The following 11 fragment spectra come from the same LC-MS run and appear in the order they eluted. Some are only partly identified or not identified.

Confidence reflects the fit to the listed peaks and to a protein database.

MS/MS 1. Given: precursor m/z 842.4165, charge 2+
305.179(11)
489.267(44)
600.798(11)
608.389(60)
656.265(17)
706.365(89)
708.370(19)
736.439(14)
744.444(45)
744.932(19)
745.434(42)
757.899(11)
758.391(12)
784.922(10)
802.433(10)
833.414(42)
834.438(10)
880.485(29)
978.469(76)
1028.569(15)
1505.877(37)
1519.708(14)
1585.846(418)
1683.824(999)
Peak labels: none made
Proposed peptide: no peptide assigned

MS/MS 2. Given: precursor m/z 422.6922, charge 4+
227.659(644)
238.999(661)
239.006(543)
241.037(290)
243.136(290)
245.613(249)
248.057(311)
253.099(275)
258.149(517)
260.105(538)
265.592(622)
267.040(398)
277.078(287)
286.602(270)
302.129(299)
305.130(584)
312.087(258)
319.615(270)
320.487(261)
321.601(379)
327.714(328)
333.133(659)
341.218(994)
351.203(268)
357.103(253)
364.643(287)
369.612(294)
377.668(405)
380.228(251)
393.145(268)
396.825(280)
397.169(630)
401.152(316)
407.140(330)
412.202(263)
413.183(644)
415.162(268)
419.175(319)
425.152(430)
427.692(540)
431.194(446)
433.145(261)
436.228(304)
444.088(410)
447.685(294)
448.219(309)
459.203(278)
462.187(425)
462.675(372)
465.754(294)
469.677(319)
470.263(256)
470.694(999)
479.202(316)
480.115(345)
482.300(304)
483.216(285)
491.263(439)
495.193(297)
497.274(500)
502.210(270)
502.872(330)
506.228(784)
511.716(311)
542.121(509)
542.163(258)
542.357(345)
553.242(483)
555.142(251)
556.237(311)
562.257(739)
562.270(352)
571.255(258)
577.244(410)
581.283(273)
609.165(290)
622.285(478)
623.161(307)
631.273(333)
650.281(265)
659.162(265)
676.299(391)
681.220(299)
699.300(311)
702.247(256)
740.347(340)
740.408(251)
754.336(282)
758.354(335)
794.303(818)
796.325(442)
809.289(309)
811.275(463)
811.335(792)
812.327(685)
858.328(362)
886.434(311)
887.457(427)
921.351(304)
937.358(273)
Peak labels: none made
Proposed peptide: unassigned

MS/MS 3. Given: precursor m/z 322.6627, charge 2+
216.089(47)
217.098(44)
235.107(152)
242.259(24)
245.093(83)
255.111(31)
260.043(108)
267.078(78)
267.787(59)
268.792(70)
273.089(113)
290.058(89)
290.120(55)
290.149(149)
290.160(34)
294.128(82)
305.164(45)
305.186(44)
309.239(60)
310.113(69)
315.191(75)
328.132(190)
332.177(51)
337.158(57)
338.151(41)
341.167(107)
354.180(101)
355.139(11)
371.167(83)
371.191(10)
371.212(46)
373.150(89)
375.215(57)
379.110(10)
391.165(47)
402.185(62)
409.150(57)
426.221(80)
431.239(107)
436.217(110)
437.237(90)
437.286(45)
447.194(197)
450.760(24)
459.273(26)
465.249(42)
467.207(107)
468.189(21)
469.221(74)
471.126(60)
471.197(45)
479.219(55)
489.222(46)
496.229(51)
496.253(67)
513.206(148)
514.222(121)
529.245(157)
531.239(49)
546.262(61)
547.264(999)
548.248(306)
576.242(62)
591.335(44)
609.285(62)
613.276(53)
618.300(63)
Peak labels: none made
Proposed peptide: no reliable match

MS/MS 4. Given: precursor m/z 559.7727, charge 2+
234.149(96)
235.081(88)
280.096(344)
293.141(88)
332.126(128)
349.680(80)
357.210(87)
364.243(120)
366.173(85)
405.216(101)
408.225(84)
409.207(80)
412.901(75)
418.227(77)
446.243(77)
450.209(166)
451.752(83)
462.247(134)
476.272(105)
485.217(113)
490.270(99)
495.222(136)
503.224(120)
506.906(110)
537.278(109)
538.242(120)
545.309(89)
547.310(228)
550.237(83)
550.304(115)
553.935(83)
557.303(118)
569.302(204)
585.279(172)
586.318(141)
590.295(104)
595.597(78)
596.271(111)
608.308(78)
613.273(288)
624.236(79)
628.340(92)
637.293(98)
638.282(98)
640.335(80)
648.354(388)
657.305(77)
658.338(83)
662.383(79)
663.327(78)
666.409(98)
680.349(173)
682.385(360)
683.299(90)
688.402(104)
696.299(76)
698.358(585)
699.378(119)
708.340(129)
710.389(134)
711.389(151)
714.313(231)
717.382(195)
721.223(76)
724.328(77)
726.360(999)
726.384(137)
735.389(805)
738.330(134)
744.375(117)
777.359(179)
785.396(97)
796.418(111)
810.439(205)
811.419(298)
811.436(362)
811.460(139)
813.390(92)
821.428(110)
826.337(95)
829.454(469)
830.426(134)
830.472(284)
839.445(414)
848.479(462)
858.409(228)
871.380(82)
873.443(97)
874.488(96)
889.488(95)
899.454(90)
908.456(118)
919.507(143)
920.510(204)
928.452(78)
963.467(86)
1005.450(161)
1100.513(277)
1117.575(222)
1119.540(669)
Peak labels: none made
Proposed peptide: unknown

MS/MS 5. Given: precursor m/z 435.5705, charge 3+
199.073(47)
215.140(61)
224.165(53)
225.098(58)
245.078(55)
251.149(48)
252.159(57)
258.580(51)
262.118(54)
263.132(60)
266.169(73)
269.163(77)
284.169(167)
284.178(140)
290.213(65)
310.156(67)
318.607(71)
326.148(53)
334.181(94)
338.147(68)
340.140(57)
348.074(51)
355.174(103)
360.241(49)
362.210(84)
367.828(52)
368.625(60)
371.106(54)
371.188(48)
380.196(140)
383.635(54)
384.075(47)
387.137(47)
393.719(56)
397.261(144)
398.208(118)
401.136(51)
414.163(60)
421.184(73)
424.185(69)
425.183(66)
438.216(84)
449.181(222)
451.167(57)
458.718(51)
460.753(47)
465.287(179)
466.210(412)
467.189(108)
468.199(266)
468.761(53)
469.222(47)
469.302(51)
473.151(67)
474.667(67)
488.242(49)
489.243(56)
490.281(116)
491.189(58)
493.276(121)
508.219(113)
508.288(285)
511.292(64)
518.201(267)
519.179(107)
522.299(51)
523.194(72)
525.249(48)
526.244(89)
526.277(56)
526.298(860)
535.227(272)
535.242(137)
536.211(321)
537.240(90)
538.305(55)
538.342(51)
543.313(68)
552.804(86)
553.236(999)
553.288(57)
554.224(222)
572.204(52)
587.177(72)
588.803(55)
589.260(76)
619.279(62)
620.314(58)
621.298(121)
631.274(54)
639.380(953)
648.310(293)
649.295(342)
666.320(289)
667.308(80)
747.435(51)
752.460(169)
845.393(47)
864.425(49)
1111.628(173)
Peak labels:
y(2) +HK: 284.169
y(3) +L: 397.261
y(4) +E: 526.298
y(5) +I: 639.380
y(6) +L: 752.460
b(5): 553.236
b(6) +L: 666.320
y(4)-H2O: 508.288
b(5)-H2O: 535.227
b(5)-NH3: 536.211
b(6)-H2O: 648.310
b(6)-NH3: 649.295
internal SH: 225.098
internal LH: 251.149
internal ELH: 380.196
internal LIEL: 469.302
internal IELH: 493.276
Proposed peptide: NDSHVLIELHK (prob. 0.90)
Chemical formula: C57H93N17O18
Taxon: Homo sapiens

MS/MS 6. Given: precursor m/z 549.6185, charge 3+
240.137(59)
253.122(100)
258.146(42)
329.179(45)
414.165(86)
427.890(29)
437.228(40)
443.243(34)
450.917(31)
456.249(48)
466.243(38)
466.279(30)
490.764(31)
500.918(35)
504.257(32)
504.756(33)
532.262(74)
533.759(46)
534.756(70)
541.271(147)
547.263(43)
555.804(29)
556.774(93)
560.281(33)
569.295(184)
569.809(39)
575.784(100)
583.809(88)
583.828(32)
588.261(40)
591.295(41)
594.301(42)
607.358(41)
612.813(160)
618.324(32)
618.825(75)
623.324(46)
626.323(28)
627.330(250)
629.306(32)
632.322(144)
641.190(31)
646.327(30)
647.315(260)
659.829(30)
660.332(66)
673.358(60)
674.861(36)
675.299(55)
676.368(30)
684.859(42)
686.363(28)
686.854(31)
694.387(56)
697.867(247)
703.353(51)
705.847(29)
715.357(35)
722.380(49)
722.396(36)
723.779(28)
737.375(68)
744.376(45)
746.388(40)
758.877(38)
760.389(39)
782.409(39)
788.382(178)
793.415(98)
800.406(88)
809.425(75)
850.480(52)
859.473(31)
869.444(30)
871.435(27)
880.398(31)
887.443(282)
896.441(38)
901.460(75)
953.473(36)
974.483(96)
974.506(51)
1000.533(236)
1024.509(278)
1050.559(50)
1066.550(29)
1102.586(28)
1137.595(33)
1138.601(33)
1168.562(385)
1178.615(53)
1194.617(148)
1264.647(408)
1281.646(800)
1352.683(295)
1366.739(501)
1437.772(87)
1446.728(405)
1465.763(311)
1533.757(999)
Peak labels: none made
Proposed peptide: unknown

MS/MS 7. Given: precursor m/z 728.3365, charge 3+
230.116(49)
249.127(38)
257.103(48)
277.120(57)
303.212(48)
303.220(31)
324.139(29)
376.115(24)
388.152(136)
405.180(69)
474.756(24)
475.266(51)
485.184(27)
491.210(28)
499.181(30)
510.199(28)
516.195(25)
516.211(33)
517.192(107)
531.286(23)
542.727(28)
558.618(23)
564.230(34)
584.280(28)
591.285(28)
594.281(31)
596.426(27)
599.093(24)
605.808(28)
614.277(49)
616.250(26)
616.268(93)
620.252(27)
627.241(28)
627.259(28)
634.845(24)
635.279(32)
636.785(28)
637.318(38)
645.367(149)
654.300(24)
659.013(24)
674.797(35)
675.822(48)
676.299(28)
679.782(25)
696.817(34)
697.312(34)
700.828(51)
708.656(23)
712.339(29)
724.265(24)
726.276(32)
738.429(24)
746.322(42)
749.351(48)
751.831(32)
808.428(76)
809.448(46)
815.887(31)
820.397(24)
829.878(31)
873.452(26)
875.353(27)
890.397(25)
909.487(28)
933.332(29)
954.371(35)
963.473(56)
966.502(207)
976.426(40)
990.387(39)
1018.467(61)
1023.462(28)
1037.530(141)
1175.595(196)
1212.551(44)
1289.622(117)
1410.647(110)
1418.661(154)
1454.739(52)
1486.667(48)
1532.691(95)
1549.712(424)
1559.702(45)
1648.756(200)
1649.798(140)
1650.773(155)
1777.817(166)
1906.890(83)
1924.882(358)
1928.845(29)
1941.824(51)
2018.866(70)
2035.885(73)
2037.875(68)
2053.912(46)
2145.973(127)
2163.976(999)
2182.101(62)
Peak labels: none made
Proposed peptide: unassigned

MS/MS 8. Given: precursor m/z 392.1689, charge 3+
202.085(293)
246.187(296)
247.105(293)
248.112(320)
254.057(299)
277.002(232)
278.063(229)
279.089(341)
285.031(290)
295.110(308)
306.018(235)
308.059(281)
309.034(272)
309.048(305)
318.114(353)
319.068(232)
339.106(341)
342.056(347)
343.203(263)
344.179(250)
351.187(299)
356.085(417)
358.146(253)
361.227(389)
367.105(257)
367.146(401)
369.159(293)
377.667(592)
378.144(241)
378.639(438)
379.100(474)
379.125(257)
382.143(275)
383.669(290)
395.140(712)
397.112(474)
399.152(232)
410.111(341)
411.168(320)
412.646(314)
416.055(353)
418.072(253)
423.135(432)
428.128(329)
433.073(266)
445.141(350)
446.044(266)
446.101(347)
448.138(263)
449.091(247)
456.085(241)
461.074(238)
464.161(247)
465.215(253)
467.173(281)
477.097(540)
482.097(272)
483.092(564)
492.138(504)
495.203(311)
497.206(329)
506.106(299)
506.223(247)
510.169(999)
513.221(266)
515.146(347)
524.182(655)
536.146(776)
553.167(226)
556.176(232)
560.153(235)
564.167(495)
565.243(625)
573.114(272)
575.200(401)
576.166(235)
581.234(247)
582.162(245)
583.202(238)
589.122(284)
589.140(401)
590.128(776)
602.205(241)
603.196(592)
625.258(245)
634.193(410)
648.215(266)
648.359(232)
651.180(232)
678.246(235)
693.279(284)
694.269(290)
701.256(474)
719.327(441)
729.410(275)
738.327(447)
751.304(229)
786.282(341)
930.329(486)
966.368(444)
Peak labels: none made
Proposed peptide: unidentified

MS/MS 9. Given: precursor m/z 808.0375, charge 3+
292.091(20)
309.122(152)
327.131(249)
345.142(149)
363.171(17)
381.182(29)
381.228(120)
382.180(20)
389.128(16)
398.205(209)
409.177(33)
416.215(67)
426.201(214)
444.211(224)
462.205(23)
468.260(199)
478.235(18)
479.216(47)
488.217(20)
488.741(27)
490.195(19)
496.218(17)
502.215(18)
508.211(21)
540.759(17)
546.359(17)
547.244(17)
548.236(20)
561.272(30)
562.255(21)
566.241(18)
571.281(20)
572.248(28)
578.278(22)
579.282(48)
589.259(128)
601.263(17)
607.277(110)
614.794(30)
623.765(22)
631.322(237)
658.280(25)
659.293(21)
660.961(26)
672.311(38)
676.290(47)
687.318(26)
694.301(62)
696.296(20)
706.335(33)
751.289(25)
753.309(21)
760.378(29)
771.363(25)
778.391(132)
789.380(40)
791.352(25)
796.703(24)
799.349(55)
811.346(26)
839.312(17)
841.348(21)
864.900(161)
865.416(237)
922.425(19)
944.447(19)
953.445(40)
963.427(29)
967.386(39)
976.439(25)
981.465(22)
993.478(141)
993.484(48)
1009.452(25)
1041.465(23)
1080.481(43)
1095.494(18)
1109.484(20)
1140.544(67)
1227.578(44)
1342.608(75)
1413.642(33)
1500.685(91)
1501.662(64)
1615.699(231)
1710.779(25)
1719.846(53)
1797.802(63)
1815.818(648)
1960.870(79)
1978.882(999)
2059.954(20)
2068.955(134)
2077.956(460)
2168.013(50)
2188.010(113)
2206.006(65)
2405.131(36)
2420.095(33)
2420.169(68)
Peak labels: none made
Proposed peptide: unknown

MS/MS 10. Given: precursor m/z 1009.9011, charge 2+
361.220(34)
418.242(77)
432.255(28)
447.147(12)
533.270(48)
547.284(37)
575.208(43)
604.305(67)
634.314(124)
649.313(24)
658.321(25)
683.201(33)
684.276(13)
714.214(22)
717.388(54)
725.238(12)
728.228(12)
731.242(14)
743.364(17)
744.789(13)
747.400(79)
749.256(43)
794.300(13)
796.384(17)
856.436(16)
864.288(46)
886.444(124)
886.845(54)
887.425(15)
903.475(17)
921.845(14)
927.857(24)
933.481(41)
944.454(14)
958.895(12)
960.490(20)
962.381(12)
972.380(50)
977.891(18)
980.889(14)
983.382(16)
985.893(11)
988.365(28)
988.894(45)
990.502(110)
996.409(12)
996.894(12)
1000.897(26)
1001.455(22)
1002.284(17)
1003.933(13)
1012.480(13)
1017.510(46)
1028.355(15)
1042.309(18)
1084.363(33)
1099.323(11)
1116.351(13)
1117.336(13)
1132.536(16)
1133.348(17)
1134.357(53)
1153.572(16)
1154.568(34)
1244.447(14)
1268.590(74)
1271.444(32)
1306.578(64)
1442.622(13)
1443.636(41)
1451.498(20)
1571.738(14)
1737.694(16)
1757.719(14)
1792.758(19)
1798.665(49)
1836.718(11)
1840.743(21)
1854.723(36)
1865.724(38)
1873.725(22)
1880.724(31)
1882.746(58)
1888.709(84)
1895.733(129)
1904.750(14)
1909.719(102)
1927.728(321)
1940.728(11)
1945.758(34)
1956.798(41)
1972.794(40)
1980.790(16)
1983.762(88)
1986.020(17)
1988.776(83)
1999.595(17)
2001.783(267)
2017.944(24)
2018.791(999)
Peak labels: none made
Proposed peptide: no reliable match

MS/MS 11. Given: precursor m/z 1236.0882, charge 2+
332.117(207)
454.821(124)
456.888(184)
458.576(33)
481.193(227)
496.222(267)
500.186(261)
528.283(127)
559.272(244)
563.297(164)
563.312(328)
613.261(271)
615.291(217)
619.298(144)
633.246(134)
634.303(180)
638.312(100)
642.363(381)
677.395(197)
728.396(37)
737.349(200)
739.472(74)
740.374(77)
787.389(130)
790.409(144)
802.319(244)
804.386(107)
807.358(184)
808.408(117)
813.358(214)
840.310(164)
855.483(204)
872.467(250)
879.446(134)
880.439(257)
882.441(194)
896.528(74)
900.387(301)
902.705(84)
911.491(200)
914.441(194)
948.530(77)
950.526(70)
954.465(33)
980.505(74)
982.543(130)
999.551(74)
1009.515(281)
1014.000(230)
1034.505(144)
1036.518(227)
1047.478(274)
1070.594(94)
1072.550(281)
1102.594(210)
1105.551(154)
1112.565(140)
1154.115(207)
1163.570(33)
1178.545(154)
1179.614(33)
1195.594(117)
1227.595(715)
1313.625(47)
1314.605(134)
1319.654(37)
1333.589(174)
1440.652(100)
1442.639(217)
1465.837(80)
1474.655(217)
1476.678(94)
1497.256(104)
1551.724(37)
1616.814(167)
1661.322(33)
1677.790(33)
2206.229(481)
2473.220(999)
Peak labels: none made
Proposed peptide: no reliable match

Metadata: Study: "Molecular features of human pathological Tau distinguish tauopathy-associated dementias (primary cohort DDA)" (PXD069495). In terms of species, the sample is from Homo sapiens. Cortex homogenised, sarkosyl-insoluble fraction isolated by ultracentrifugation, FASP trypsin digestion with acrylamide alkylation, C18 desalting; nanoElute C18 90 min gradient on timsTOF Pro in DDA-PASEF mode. The sample: material: cerebral cortex; clinical group: Alzheimer disease; extract: sarkosyl-insoluble fraction. The proteins were cleaved with trypsin. The spectra were recorded on timsTOF Pro.